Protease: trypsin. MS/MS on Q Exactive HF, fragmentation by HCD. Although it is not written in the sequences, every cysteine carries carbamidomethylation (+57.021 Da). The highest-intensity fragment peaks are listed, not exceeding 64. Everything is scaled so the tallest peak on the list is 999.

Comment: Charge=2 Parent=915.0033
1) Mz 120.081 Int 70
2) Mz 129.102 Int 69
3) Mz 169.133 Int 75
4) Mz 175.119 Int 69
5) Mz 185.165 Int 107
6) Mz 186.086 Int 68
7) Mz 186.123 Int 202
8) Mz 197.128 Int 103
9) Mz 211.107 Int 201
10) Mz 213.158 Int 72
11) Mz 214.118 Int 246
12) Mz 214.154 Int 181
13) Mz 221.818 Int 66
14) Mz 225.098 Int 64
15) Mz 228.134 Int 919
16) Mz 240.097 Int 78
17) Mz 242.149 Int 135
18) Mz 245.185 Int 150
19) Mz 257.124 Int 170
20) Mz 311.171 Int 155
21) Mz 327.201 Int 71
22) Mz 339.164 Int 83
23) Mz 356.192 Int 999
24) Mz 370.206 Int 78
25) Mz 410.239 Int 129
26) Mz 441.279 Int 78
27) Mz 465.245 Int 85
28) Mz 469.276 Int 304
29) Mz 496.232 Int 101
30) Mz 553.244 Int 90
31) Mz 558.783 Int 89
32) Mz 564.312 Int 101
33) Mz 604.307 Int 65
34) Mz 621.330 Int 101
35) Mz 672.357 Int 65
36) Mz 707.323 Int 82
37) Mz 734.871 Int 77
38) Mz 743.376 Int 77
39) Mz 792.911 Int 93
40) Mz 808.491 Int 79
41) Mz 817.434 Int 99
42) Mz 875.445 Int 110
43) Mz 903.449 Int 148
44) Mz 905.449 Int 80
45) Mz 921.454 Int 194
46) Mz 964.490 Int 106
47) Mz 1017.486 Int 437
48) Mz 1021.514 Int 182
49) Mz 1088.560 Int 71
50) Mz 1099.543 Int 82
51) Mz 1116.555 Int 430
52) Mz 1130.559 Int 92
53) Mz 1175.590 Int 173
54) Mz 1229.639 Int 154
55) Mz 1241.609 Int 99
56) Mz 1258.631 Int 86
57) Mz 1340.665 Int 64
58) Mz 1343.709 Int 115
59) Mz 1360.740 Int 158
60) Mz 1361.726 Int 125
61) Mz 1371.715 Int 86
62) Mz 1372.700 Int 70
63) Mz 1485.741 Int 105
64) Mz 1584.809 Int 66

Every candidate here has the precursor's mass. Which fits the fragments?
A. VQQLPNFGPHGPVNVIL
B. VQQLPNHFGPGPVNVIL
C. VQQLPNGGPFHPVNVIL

Option B, VQQLPNHFGPGPVNVIL. Matched b and y ions: 11 for A, 15 for B and 11 for C.

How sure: 99%
Marked peaks: 120.081 is imm(F); 169.133 is int PV-CO; 185.165 is int VI-CO; 186.123 is int VN-CO; 197.128 is int PV; 211.107 is b2-NH3; 213.158 is int VI; 214.118 is int VN; 214.154 is int QL-CO; 228.134 is b2; 242.149 is int QL; 245.185 is y2; 257.124 is int QQ; 311.171 is int PVN; 327.201 is int NVI; 339.164 is b3-NH3; 356.192 is b3; 370.206 is int QQL; 410.239 is int PVNV; 441.279 is y4-NH3; 465.245 is int PGPVN; 469.276 is b4; 496.232 is int PNHF; 564.312 is int PGPVNV; 672.357 is y13-NH3^2; 734.871 is b14-NH3^2; 743.376 is b14^2; 792.911 is b15^2; 808.491 is y8; 817.434 is b7; 964.490 is b8; 1021.514 is b9; 1175.590 is b11; 1343.709 is y13-NH3; 1360.740 is y13; 1371.715 is b13; 1485.741 is b14; 1584.809 is b15